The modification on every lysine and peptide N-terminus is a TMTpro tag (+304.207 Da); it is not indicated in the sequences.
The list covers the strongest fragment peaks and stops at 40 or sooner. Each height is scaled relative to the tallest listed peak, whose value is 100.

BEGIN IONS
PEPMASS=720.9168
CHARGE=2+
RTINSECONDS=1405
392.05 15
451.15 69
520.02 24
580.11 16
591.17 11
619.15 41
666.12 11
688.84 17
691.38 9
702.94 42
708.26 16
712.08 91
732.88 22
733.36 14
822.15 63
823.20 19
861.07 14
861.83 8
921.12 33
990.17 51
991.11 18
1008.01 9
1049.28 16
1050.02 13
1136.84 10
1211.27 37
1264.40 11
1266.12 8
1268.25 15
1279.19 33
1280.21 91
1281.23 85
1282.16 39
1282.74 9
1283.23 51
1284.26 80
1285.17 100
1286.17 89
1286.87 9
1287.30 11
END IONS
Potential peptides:
1. SQVNQEK 0.99
Modified residues: only the fixed ones; Formula: C49[13C]14H107N13[15N]4O20; Theoretical neutral mass: 1439.8229 Da; Mass error: -2.7 ppm; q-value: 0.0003; Order not fixed by the main ion series: none
Fragment assignments: 392.05 (b(1)); 451.15 (y(1)); 520.02 (b(2)); 580.11 (y(2)); 591.17 (a(3)); 619.15 (b(3)); 708.26 (y(3)); 712.08 (parent-H2O^2); 733.36 (b(4)); 822.15 (y(4)); 823.20 (y(4) M+1); 861.07 (b(5)); 921.12 (y(5)); 990.17 (b(6)); 991.11 (b(6) M+1); 1049.28 (y(6))

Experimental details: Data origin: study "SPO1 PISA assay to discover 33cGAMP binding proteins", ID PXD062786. The sample under study is from Bacillus phage SPO1. Protease used: trypsin. Run on Orbitrap Eclipse, fragmented with CID. Fragment masses are of low resolution, good to about 0.5 m/z.